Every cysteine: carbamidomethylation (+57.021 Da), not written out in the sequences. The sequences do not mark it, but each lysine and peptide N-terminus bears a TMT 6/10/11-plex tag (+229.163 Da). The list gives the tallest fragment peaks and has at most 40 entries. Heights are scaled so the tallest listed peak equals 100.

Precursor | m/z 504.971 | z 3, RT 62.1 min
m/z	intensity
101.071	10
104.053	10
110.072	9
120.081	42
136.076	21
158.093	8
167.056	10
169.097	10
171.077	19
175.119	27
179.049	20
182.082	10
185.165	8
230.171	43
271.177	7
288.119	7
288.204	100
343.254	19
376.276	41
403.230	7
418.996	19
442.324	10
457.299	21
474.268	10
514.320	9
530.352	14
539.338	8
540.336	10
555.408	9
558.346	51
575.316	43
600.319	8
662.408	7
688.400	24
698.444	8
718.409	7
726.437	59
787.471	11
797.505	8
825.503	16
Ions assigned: y2 (288.20); b5 (726.44); b3 (558.35); intact tag (230.17); y5 (575.32); y1 (175.12); y6 (688.40); b2 (457.30); b1 (343.25); b6 (825.50); a3 (530.35); y7 (787.47); int PA (169.10); b3-H2O (540.34); y4 (474.27); a5 (698.44); a6 (797.51); y1-NH3 (158.09); y2-NH3 (271.18); y3 (403.23); int TAD (288.12)
Putative peptide: INTPAVITADLR
Posterior probability: 0.99
Calculated mass: 1511.8874 Da
Explained intensity: 64%
Cleavages seen: 10 of 11
From protein: Electron transfer flavoprotein subunit beta (ETFB, A0A669ER09)
Measured neutral mass: 1511.891 Da

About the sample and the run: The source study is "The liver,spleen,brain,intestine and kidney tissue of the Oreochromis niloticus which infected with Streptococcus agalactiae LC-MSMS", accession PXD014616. The biological material was derived from Oreochromis niloticus niloticus. Nile tilapia were infected with a virulent Streptococcus agalactiae strain (HN016) or its attenuated passage-derived strain (YM001), alongside uninfected controls, to study how the pathogen causes acute meningitis. Host tissues were analysed by TMT-labelled quantitative proteomics with high-pH peptide fractionation. Sample details: fraction: 5. Proteolysis was carried out with trypsin. Precursors were fragmented using HCD; instrument: Q Exactive.